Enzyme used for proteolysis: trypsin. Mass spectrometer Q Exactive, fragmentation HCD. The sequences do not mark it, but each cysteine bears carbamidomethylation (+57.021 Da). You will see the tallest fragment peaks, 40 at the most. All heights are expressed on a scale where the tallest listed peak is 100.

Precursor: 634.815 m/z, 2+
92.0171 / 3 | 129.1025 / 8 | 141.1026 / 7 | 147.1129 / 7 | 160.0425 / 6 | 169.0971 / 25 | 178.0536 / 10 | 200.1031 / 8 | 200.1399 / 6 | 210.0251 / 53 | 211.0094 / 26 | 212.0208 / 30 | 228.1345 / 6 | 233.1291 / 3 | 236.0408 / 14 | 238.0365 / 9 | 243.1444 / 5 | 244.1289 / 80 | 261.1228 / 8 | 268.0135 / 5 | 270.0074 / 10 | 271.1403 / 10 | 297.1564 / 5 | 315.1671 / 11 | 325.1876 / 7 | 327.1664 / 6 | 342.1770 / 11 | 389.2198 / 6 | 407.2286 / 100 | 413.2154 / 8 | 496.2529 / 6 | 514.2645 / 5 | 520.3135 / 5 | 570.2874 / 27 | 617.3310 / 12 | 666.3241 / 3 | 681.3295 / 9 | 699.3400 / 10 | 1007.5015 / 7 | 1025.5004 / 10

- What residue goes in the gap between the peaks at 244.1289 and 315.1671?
  The spacing of 71.0382 matches alanine (A), whose residue mass is 71.0371.

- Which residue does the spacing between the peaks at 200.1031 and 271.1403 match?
  The separation is 71.0372, consistent with alanine (A) at residue mass 71.0371.

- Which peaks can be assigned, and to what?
  y3+ +PAG: 244.1289
y4+ +A: 315.1671
y7+ +PGT: 570.2874
b3+ +GAA: 200.1031
b4+ +A: 271.1403
b5+ +A: 342.1770
b6+ +A: 413.2154
b7+ +T: 514.2645
b9+ +GQ: 699.3400
b13+: 1025.5004
y4-H2O+: 297.1564
b7-H2O+: 496.2529
b9-H2O+: 681.3295
a4+: 243.1444
PGTA internal: 327.1664

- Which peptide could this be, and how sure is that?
  GAAAAATGQPGTAPAG
Probability: 0.99

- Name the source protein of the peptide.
  Transcription intermediary factor 1-beta (TRIM28, Q13263), residues 525 to 540.

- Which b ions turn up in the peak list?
  b3, b4, b5, b6, b7, b9 and b13.